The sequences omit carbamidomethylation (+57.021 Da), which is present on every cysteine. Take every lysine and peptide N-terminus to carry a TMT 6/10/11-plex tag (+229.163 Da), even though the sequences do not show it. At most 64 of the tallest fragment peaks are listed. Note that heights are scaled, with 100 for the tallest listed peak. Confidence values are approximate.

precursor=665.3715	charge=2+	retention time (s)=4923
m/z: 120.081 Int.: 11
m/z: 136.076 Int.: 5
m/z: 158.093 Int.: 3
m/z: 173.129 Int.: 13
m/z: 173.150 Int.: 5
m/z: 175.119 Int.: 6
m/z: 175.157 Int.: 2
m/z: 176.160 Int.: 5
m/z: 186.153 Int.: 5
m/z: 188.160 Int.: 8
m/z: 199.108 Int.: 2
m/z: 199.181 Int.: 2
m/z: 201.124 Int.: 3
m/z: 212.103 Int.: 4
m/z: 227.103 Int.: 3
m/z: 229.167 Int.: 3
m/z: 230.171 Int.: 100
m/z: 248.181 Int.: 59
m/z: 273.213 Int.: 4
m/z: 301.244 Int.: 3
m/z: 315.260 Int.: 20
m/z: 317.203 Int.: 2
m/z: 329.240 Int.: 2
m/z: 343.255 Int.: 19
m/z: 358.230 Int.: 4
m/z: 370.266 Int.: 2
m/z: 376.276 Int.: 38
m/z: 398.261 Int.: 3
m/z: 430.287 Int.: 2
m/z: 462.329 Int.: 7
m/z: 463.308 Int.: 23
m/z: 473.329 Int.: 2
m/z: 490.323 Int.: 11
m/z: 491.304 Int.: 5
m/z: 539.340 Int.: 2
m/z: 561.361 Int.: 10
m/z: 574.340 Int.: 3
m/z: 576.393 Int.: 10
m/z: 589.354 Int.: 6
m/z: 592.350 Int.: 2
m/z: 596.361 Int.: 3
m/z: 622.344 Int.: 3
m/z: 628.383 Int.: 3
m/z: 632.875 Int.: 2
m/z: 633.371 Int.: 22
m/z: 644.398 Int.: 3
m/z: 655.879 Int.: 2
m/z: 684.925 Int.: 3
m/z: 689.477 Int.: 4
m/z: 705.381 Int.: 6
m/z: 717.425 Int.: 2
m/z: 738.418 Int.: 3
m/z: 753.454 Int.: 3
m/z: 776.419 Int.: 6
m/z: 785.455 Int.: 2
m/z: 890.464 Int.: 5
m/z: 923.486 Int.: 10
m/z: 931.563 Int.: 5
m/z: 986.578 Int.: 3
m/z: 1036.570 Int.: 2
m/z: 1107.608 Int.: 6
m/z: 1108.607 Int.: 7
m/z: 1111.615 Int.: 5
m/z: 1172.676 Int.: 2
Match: IFAM[Oxidation]MDK
Match confidence: good
PTMs: oxidation on M4; Chemical formula: C54[13C]8H102N10[15N]2O15S2; Monoisotopic mass: 1328.7238 Da; Precursor error: +3.5 ppm; Explained intensity: 52%; Cleavages seen: 6 of 6; Stretches of unproven order: none
Fragment matches: 120.081 -> immonium F | 230.171 -> tag ion | 315.260 -> a1 | 343.255 -> b1 | 376.276 -> y1 | 462.329 -> a2 | 490.323 -> b2 | 491.304 -> y2 | 561.361 -> b3 | 622.344 -> y3 | 633.371 -> prec-CH4SO++ | 644.398 -> b4-CH4SO | 705.381 -> y4-CH4SO | 776.419 -> y5-CH4SO | 890.464 -> b6-CH4SO | 923.486 -> y6-CH4SO

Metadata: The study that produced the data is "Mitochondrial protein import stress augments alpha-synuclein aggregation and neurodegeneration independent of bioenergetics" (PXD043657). organism=Mus musculus. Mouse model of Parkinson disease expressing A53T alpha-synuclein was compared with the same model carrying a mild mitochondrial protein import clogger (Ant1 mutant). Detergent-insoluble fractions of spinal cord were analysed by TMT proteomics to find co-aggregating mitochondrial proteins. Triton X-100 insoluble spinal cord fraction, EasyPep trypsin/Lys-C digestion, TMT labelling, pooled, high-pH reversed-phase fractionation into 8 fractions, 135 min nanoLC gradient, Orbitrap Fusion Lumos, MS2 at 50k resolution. The sample: material: spinal cord, Triton X-100 insoluble fraction; extract: 0.5% Triton X-100 insoluble fraction. Protein digestion was performed with trypsin. Data were collected on Orbitrap Fusion Lumos.